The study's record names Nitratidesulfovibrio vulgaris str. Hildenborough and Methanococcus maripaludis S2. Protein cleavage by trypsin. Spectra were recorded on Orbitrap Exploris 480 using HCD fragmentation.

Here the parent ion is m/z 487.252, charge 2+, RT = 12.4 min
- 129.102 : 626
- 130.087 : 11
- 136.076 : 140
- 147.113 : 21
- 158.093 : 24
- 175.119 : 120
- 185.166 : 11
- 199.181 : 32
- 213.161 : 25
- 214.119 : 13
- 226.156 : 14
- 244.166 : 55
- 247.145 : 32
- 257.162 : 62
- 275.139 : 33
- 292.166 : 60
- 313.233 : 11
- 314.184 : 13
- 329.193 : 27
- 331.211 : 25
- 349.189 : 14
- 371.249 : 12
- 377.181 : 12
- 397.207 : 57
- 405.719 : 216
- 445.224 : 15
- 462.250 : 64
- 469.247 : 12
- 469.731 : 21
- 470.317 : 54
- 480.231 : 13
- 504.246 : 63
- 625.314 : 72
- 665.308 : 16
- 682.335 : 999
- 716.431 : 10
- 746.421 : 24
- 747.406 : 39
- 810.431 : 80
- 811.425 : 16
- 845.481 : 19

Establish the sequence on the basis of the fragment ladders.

The 2+ precursor at m/z 487.252 corresponds to a neutral mass of 972.489 Da.

y series, read from the C-terminus, beginning at water plus a proton (19.018):
y1 175.119: +156.101 = R
y? 331.211: +156.092 = a gap consistent with R, or G + V
y? 462.250: +131.039 = M
y? 625.314: +163.064 = Y
y? 682.335: +57.021 = G
y? 810.431: +128.096 = K
From the end of the y ladder to the whole peptide (MH+): 163.07 = Y

In the b series, reading runs from the N-terminus and begins at a proton (1.007):
b2 292.166: +291.159 = a gap consistent with K + Y
b3 349.189: +57.023 = G

Sequence with mass gaps: YKGYM<156.092>R.

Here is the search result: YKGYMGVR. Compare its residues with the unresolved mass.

The gap of 156.092 is GV, calculated 156.090.
Total: 972.485 Da calculated, 972.489 Da from the precursor.

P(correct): 0.99
What each peak is: {"136.076": "Y immonium", "158.093": "y1-NH3", "175.119": "y1", "257.162": "y2-NH3", "275.139": "b2-NH3", "292.166": "b2", "314.184": "y3-NH3", "331.211": "y3", "349.189": "b3", "397.207": "y7-NH3++", "405.719": "y7++", "445.224": "y4-NH3", "462.250": "y4", "480.231": "internal KGYM", "625.314": "y5", "665.308": "y6-NH3", "682.335": "y6", "810.431": "y7"}